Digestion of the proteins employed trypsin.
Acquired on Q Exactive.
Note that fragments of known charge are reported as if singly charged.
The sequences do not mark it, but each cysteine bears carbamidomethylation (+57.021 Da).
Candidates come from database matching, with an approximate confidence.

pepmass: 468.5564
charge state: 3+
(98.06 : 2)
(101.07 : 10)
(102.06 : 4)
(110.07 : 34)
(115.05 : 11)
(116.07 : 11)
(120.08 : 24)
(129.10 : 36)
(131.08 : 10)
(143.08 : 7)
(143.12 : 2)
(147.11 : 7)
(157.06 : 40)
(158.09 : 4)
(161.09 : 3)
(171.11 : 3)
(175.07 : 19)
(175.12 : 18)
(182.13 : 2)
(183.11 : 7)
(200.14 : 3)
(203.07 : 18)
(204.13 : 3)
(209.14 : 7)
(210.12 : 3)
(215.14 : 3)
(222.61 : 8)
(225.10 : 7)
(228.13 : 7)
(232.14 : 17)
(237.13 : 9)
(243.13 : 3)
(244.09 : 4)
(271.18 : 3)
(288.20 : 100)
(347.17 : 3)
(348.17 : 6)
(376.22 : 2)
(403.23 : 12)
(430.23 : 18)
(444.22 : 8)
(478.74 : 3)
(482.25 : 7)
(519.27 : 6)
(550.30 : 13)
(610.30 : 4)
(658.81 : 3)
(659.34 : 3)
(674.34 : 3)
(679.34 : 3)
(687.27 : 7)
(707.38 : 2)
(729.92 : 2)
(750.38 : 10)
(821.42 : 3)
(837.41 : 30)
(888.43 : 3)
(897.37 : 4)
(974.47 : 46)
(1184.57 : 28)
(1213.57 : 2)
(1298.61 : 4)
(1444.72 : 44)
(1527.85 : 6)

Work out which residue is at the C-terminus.
Arginine, symbol R.

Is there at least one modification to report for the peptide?
No, nothing to report.

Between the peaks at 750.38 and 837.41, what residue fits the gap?
Here the gap is 87.03, a match for serine (S) with its residue mass of 87.03.

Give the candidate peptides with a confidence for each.
* SDQVHSAEFDLR - 99%

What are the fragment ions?
- 101.07: imm(Q)
- 102.06: imm(E)
- 110.07: imm(H)
- 120.08: imm(F)
- 158.09: y1-NH3+
- 175.07: a2+
- 175.12: y1+
- 200.14: internal QV-CO
- 203.07: b2+
- 209.14: internal VH-CO
- 225.10: internal HS
- 228.13: internal QV
- 237.13: internal VH
- 244.09: internal DQ
- 271.18: y2-NH3+
- 288.20: y2+
- 403.23: y3+
- 478.74: y8-H2O++
- 550.30: y4+
- 658.81: y11++
- 679.34: y5+
- 750.38: y6+
- 837.41: y7+
- 974.47: y8+
- 1184.57: y10-NH3+
- 1298.61: y11-H2O+

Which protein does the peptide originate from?
Pyruvate dehydrogenase E1 component subunit alpha (NEMVEDRAFT_v1g233533, A7SRY1), residues 31 to 42.

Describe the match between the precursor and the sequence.
The calculated m/z equals 468.5565; accordingly, the error equals -0.2 ppm.

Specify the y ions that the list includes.
y1, y2, y3, y4, y5, y6, y7, y8 and y11.